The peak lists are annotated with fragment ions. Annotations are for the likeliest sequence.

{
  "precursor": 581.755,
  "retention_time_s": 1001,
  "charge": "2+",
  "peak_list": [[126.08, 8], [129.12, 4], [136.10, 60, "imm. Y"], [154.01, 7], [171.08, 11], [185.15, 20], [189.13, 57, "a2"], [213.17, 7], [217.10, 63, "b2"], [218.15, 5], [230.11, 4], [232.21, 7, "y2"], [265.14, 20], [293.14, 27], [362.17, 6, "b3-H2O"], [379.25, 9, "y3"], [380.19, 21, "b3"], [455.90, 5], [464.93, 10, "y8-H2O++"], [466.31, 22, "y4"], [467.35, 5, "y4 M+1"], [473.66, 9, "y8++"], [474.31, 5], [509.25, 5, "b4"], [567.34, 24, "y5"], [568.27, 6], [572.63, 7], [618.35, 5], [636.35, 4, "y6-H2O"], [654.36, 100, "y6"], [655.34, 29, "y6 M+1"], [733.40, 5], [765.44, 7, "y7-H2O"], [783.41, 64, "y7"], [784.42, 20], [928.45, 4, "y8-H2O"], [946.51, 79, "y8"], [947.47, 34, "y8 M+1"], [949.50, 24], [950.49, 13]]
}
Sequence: SEYESTSFGR
Estimated confidence: 99%
Mods: none | Elemental formula: C49H71N13O20 | Monoisotopic mass: 1161.4938 Da | Share of listed intensity explained: 75% | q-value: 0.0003 | Protein match: Sulfatase (Ccel_0371, B8I5T9) | Location: 569-578

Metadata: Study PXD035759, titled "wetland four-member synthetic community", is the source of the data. Sample details: organism: Ruminiclostridium cellulolyticum + Desulfovibrio vulgaris + Methanospirillum hungatei + Methanosaeta concilii; strain: H10 + Hildenborough + JF-1 + GP6; material: cells (quad-culture cell pellet); medium: modified VM medium with 10 g/L cellulose. Enzyme used for proteolysis: trypsin. MS2 spectra: HCD, acquired on LTQ Orbitrap Elite. MS2 resolution: low (0.5 m/z tolerance).